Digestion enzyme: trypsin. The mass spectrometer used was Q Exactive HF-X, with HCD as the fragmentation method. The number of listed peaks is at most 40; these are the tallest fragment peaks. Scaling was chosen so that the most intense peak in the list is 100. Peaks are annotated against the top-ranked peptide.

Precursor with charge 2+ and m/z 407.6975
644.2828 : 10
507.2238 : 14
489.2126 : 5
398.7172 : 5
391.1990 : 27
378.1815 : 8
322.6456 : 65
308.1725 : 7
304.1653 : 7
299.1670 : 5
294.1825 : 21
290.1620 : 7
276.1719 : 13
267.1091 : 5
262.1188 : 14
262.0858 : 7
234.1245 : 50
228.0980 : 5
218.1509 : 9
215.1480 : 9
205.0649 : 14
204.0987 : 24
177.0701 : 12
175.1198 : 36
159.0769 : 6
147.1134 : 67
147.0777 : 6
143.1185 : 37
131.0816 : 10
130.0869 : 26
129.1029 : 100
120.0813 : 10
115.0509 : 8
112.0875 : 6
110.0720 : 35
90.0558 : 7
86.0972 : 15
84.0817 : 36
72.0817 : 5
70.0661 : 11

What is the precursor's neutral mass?
Mass (neutral) 813.380 Da, computed as (m/z − 1.00728) × 2.

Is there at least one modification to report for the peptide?
Yes. Modification entry: carbamidomethylation on C5.

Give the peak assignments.
129.1029: y1-H2O, 147.1134: y1, 322.6456: y5²⁺, 143.1185: a2, 84.0817: imm(K-NH3), 110.0720: imm(H), 130.0869: y1-NH3, 86.0972: imm(L/I), 507.2238: y4, 644.2828: y5, 218.1509: y2, 378.1815: y3, 308.1725: b3, 290.1620: b3-H2O, 267.1091: int HE, 489.2126: y4-H2O

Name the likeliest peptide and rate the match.
GLHEC[Carbamidomethyl]AK (0.99)